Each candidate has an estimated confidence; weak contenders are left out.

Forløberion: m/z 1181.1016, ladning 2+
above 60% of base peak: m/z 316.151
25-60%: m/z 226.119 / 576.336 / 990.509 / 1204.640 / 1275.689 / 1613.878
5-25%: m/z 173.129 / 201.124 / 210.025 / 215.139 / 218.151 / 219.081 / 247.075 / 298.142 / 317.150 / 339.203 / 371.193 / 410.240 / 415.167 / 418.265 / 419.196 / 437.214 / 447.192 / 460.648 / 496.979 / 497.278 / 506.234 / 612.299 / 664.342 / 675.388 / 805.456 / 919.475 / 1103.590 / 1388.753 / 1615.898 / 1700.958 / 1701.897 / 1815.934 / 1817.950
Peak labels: 218.15 is y2 +AK | 418.27 is y4 +SL | 576.34 is y6 +SA | 919.48 is y9 +DEV | 990.51 is y10 +A | 1103.59 is y11 +L | 1204.64 is y12 +T | 1275.69 is y13 +A | 1388.75 is y14 +L | 1613.88 is y16 +PQ | 1815.93 is y18 +DS | 201.12 is b2 +SI | 316.15 is b3 +D | 447.19 is b4 +M | 298.14 is b3-H2O | 173.13 is a2 | 419.20 is a4 | 215.14 is int(TL) | 219.08 is int(DM-CO) | 226.12 is int(PQ) | 247.08 is int(DM) | 339.20 is int(PQL) | 410.24 is int(PQLA)
Candidate peptides: {"SIDMVDSPQLATLADEVSASLAK": "99%"}
Mods: none
Molecular formula: C100H169N25O38S
Calculated mass: 2360.1781 Da
Share of listed intensity explained: 73%
Measured neutral mass: 2360.189 Da
Specificity: one end was not made by the enzyme
Residues whose order the peaks leave open: S1-I2, D6-S7, P8-Q9, D15-V17, S18-A19, S20-L21, A22-K23

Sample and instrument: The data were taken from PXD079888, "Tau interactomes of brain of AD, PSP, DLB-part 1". In terms of species, the sample is from Homo sapiens. Misfolded tau aggregates were immunoprecipitated from postmortem brain of patients with Alzheimer's disease, progressive supranuclear palsy and dementia with Lewy bodies to compare disease-specific tau interactomes. PBS-soluble and sarkosyl-soluble brain fractions were pulled down with the misfolded-tau antibody T18 and quantified by label-free LC-MS/MS, with each sample injected twice. Conditions of this sample: material: postmortem brain; clinical group: dementia with Lewy bodies; treatment: pull-down with T18 anti-misfolded tau antibody. The peptides come from proteins digested with trypsin. Mass spectrometer Q Exactive, fragmentation HCD.